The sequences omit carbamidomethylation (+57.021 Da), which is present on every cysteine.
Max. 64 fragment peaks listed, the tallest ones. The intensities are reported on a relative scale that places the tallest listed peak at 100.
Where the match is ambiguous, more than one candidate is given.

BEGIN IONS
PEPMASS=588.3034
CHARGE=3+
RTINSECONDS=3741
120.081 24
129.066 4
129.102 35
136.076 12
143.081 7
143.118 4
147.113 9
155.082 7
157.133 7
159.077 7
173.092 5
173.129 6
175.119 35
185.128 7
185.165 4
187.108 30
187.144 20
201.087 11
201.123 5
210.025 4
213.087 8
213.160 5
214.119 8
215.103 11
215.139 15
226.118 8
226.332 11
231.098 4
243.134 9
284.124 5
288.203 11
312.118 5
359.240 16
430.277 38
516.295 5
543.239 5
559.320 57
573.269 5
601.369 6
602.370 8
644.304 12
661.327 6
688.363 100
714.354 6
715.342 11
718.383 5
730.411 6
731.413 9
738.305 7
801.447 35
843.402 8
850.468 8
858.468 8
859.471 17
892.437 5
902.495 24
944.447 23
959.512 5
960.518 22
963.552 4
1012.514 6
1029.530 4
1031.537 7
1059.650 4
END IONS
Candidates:
* QGKFEAAETLEEAALR [0.99]
Modified residues: none
Monoisotopic mass: 1761.8897 Da
Bonds covered: 10 of 15
Residues the ladder does not order: Q1-A6
Fragment annotation: 175.119 y(1); 288.203 y(2); 359.240 y(3); 430.277 y(4); 559.320 y(5); 688.363 y(6); 801.447 y(7); 902.495 y(8); 1031.537 y(9); 661.327 b(6); 573.269 b(5)-NH3; 644.304 b(6)-NH3; 714.354 b(7)-H2O; 715.342 b(7)-NH3; 843.402 b(8)-H2O; 944.447 b(9)-H2O; 143.081 AA internal; 157.133 AL-CO internal; 173.092 EA-CO internal; 185.128 AL internal; 187.144 TL-CO internal; 201.087 EA internal; 213.087 ET-H2O internal; 215.139 TL internal; 231.098 ET internal; 243.134 LE internal; 120.081 imm F

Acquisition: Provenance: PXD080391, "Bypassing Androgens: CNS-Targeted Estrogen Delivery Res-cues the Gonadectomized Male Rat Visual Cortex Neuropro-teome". Taxon: Rattus norvegicus. Conditions of this sample: strain: Brown Norway; material: visual cortex; treatment: orchiectomy. The digestion used trypsin. The mass spectrometer used for acquisition was Orbitrap Exploris 480.